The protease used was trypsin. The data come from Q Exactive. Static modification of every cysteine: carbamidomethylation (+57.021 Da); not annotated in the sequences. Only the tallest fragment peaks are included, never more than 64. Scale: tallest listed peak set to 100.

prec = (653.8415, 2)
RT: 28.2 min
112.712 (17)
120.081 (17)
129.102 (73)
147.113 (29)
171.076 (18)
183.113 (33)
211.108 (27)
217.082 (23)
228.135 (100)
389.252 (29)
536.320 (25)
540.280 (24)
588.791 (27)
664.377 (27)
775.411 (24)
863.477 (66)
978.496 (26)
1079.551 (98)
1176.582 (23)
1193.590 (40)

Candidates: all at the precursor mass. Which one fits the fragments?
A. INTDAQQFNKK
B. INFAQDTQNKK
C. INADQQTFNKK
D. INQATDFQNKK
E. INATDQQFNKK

A, which is INTDAQQFNKK. Matched b and y ions by option: 10 for A, 6 for B, 7 for C, 7 for D and 8 for E.

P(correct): 0.99
What each peak is:
- 228.135: b(2)
- 1079.551: y(9)
- 129.102: y(1)-H2O
- 863.477: y(7)
- 1193.590: y(10)
- 147.113: y(1)
- 389.252: y(3)
- 211.108: b(2)-NH3
- 664.377: y(5)
- 588.791: y(10)-NH3(2+)
- 978.496: y(8)
- 536.320: y(4)
- 775.411: y(6)-NH3
- 540.280: y(9)(2+)
- 1176.582: y(10)-NH3
- 217.082: TD internal
- 120.081: F immonium